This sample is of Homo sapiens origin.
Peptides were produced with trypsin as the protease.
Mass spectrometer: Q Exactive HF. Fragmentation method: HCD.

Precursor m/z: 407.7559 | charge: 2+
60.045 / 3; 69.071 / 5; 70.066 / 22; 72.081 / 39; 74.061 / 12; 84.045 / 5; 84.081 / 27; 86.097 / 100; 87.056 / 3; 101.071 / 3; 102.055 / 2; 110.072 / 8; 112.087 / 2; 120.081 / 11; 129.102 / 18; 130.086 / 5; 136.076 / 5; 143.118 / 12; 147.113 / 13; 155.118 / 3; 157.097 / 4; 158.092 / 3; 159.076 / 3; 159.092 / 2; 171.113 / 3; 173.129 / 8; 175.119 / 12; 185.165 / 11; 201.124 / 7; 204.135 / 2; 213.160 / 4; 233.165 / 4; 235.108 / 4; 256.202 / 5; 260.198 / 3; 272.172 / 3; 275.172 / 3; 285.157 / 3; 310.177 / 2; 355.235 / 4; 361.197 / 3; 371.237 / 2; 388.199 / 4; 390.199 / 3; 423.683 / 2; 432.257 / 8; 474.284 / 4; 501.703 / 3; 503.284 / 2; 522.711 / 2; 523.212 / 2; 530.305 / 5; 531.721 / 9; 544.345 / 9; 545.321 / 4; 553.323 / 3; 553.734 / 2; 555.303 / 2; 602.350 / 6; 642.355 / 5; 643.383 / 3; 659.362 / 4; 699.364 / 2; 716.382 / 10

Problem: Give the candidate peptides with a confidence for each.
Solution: IVVLDAGK (prob. 0.99)

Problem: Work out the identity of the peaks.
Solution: 72.081 [immonium V], 84.081 [immonium K-NH3], 86.097 [immonium L/I], 129.102 [y1-H2O], 130.086 [y1-NH3], 147.113 [y1], 185.165 [a2], 204.135 [y2], 213.160 [b2], 275.172 [y3], 390.199 [y4], 503.284 [y5], 602.350 [y6]

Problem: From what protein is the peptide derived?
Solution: Centrosomal protein of 192 kDa (CEP192, Q8TEP8), residues 174 to 181.

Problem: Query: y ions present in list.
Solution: y1, y2, y3, y4, y5 and y6.

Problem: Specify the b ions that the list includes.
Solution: b2.

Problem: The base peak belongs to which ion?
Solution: Ion immonium L/I is the peak at m/z 86.097: the immonium ion of leucine or isoleucine.